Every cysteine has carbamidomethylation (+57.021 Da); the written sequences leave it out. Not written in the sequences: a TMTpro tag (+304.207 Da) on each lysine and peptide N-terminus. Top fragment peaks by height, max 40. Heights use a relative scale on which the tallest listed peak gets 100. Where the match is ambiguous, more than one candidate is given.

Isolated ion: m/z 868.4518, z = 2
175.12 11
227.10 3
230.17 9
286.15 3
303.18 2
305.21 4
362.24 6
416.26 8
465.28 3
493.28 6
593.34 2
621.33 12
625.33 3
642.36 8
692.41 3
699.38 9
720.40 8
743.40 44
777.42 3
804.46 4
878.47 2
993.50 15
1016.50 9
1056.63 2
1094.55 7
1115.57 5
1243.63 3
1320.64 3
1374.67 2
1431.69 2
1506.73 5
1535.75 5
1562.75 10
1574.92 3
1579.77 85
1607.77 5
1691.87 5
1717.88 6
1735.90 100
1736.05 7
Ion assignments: 1735.90 = prec | 743.40 = y6 | 993.50 = b7 | 621.33 = b3 | 175.12 = y1 | 1016.50 = y9 | 720.40 = b4 | 642.36 = y5 | 416.26 = y3 | 1094.55 = b8 | 362.24 = b1 | 493.28 = b2 | 1115.57 = y10 | 305.21 = whole tag | 625.33 = y5-NH3 | 286.15 = y2-NH3 | 692.41 = a4 | 1320.64 = b10 | 777.42 = b5 | 465.28 = a2 | 1243.63 = y11 | 1374.67 = y12 | 303.18 = y2 | 593.34 = a3 | 878.47 = b6
Top hit: GMQVGTDTPEIQR
Match probability: 99%
Also possible: -
Molecular formula: C66[13C]7H123N19[15N]2O25S
Calculated mass: 1734.8895 Da
Matched intensity: 63%
Protein: Nebulette isoform X1 (NEBL, A0A9F2NVJ8)
Residues: 496-508
Species: Python bivittatus

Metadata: This sample is of Python bivittatus origin. Sample conditions: material: heart ventricle tissue; mixed: pooled feeding timepoints (TMT multiplex). The proteins were cleaved with trypsin. Instrument = Q Exactive HF-X. Multiply charged fragments may be listed at their singly charged m/z, since the data were charge-deconvoluted.